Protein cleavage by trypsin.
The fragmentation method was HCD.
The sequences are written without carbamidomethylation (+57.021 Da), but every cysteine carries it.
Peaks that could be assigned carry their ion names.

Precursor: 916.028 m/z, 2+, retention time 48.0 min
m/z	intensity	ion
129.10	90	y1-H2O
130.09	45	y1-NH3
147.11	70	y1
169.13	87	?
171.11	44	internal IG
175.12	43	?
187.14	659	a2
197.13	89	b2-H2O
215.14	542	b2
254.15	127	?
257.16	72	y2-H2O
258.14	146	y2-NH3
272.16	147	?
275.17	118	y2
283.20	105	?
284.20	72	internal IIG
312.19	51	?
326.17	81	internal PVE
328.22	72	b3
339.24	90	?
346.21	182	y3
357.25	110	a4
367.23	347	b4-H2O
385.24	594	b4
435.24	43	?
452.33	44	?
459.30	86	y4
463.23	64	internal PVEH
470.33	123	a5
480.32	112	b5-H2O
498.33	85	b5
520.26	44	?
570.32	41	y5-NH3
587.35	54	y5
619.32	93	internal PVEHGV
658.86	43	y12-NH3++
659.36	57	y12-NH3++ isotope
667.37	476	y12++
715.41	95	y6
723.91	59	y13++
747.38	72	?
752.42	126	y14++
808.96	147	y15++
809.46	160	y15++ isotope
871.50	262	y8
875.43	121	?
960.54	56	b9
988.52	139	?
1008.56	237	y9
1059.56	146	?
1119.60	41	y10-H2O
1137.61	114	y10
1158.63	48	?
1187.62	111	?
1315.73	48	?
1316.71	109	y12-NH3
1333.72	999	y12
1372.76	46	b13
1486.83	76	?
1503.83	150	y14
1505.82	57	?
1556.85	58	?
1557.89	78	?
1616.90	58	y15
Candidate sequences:
1) TIIGLPVEHGVQQLAQK (99%)
Theoretical neutral mass: 1830.0363 Da
Explained intensity: 81%
Cleavages seen: 13 of 16
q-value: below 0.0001